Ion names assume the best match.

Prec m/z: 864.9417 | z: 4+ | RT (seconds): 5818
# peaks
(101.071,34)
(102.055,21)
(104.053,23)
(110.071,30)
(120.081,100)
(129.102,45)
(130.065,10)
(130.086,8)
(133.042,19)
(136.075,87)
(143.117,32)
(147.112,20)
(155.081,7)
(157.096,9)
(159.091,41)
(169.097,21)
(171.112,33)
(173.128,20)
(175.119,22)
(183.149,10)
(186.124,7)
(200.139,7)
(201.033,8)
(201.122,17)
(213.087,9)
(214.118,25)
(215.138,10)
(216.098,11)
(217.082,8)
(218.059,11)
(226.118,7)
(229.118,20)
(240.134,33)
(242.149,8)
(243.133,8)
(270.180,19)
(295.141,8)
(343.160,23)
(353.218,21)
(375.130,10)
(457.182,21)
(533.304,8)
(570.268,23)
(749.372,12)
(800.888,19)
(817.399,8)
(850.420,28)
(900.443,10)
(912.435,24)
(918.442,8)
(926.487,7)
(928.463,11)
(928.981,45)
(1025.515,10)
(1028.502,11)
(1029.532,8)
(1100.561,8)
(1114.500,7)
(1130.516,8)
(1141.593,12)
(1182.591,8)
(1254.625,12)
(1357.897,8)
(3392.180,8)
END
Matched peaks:
  101.071 imm. Q
  102.055 imm. E
  129.102 y1-H2O
  130.065 y2-NH3²⁺
  130.086 y1-NH3
  133.042 imm. C(cam)
  136.075 imm. Y
  147.112 y1
  218.059 b2
  240.134 internal PAA
  270.180 internal LGV
  353.218 internal PAAL
  457.182 b5
  533.304 y4
  570.268 b6
  749.372 y6
  800.888 y14²⁺
  850.420 y15²⁺
  912.435 y7
  928.463 y17²⁺
  1025.515 y8
  1254.625 y10
Leading candidate: GC[Carbamidomethyl]PAALPLSNLYETLGVVGSTTTQLYTDRTEK with an M+1 precursor - high
PTMs: carbamidomethylation on C2; From protein: Transforming growth factor-beta-induced protein ig-h3 (TGFBI, Q15582); Organism: Homo sapiens; Measured neutral mass: 3455.738 Da (M+1 peak)

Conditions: Source organism: Homo sapiens. Digestion was done with trypsin. The data were collected using HCD fragmentation.